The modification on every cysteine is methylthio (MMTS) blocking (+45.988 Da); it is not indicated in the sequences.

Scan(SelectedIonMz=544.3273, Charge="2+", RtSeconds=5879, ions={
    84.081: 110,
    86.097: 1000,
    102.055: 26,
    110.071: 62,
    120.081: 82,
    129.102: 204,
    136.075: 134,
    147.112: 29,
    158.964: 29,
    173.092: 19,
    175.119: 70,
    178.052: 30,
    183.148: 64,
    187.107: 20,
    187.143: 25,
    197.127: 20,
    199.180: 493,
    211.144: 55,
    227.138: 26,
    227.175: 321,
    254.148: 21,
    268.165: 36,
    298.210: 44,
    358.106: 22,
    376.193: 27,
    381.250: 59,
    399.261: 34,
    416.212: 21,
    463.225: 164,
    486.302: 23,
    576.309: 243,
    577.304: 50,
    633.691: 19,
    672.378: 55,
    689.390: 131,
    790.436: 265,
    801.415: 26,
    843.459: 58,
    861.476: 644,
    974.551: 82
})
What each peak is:
86.097 → immonium L/I
173.092 → AT internal
175.119 → y(1)
199.180 → a(2)
227.175 → b(2)
298.210 → b(3)
376.193 → y(3)
381.250 → b(4)-H2O
399.261 → b(4)
463.225 → y(4)
576.309 → y(5)
689.390 → y(6)
790.436 → y(7)
843.459 → y(8)-H2O
861.476 → y(8)
974.551 → y(9)
Peptide call: ILATLLSNSR [confident]
Modified residues: none
Chemical formula: C47H86N14O15
Bond coverage: 8 of 9
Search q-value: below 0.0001
Source protein: Probable GTPase-activating protein GYL1 (GYL1, Q04322)
Residues: 484-493
Organism: Saccharomyces cerevisiae
Observed mass: 1086.640 Da

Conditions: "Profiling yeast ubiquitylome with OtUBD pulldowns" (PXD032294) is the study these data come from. The sample was prepared from Saccharomyces cerevisiae. Conditions of this sample: material: whole cell lysate, affinity pulldown eluate; medium: YPD; time: mid-exponential phase. The protease used was trypsin. The measurements were made on Q Exactive.